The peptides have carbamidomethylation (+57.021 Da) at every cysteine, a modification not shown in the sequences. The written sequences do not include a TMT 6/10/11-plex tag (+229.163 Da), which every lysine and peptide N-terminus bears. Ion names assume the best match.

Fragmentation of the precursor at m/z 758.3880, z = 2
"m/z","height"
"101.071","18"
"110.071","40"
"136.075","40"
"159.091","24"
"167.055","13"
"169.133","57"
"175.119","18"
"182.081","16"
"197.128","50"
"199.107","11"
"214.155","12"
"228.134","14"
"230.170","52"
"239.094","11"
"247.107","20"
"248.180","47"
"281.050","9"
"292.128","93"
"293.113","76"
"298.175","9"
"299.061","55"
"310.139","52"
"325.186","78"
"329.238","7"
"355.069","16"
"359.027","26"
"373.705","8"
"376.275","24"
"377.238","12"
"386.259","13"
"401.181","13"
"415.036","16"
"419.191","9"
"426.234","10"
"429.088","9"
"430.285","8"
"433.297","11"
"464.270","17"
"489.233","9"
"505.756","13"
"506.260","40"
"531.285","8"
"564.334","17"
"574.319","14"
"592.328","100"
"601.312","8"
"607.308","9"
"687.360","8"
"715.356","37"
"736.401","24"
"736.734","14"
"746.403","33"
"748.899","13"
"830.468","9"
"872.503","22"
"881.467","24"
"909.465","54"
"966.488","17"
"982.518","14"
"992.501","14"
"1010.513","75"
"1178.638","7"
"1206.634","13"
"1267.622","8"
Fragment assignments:
| m/z | ion |
|---|---|
| 182.081 | y1 |
| 310.139 | y2 |
| 506.260 | y4 |
| 607.308 | y5 |
| 377.238 | b1 |
| 464.270 | b2 |
| 592.328 | b3 |
| 746.403 | b5 |
| 909.465 | b6 |
| 1010.513 | b7 |
| 1206.634 | b9 |
| 292.128 | y2-H2O |
| 293.113 | y2-NH3 |
| 489.233 | y4-NH3 |
| 574.319 | b3-H2O |
| 992.501 | b7-H2O |
| 564.334 | a3 |
| 881.467 | a6 |
| 982.518 | a7 |
| 1178.638 | a9 |
| 298.175 | TPV internal |
| 325.186 | PVQ internal |
| 419.191 | PGYT internal |
| 426.234 | TPVQ internal |
| 101.071 | imm Q |
| 136.075 | imm Y |
| 230.170 | whole tag |
Best candidate: FSQPGYTPVQY
Confidence in the match: near certain
PTMs: only the fixed ones; Bond coverage: 8 of 10; Protein match: Glucosylglycerol-phosphate synthase (DQK91_06825, A0A6P1ZLR7); Residues: 343-353; Species: Oceanidesulfovibrio marinus; Cleavage: one end was not made by the enzyme; Order not fixed by the main ion series: P4-G5, P8-V9

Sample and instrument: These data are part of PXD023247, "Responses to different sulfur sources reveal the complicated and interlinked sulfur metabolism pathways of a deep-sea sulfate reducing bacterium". Origin (species): Oceanidesulfovibrio marinus. The sample: run type: fraction series; strain: CS1; material: cells. The protease here was trypsin. Precursors were fragmented using HCD; instrument: Q Exactive Plus.